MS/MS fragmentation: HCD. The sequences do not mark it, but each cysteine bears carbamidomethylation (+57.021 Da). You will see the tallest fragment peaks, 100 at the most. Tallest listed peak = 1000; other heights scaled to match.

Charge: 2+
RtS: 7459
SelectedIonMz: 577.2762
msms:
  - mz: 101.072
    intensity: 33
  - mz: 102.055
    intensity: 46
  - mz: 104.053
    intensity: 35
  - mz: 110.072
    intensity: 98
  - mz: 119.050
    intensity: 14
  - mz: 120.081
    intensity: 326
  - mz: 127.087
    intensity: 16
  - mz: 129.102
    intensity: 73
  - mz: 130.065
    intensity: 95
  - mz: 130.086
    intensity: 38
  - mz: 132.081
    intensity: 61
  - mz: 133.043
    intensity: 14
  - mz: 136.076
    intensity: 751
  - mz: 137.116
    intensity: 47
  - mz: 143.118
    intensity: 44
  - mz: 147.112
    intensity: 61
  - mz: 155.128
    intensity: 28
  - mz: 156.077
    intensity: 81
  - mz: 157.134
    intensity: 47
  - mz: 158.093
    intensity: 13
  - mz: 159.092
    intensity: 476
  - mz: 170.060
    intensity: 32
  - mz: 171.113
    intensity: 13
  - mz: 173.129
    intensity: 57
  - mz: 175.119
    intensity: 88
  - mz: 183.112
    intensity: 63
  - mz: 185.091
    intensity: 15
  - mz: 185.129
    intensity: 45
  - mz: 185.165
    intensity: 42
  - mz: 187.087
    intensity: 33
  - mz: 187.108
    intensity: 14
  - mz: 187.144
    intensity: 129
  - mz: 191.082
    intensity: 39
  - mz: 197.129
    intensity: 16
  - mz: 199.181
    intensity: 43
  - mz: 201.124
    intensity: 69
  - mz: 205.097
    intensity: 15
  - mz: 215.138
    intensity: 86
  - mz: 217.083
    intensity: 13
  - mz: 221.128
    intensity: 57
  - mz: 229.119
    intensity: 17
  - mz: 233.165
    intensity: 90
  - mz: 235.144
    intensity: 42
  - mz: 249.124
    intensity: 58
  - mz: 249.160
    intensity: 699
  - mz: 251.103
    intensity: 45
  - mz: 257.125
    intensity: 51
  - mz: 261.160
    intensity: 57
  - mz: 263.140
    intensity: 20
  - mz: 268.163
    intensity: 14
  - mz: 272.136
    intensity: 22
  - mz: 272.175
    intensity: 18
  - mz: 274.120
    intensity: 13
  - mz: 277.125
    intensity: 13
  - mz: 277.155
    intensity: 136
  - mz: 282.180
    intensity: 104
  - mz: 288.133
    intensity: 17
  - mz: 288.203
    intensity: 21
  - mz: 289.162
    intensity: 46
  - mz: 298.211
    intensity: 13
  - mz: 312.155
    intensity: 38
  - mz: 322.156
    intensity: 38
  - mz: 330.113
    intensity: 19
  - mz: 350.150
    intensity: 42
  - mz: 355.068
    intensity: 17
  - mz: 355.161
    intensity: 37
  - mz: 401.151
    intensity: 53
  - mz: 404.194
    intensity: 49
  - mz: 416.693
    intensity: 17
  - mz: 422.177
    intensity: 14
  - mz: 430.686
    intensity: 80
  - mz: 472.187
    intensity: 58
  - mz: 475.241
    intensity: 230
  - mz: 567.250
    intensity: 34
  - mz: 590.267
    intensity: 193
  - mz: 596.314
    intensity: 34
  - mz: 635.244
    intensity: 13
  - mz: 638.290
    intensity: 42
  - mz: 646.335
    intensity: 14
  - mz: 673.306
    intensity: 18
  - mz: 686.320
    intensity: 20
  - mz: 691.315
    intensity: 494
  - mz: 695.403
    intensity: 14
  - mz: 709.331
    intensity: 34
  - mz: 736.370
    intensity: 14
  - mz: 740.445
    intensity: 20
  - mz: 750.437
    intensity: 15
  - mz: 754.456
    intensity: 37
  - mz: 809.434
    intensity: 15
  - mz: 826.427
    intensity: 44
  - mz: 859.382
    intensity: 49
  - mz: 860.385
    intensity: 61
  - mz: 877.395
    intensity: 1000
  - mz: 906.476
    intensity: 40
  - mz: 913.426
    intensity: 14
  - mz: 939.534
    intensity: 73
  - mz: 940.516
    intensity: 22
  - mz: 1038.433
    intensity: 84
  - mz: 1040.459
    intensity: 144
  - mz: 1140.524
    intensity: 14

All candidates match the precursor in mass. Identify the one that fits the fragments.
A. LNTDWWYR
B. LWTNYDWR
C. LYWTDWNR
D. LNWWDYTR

C, sequence LYWTDWNR. Matched b and y ions stand at 2 for A, 2 for B, 8 for C and 2 for D.

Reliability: 99%
Peak assignments: y6 877.395 | imm Y 136.076 | a2 249.160 | y5 691.315 | imm W 159.092 | y3 475.241 | y4 590.267 | y7 1040.459 | b2 277.155 | y1 175.119 | y6-NH3(2+) 430.686 | y6-H2O 859.382 | y2 289.162 | internal-YW 350.150 | internal-YW-CO 322.156 | y2-NH3 272.136 | y5-H2O 673.306 | internal-WT 288.133 | y1-NH3 158.093 | internal-TD 217.083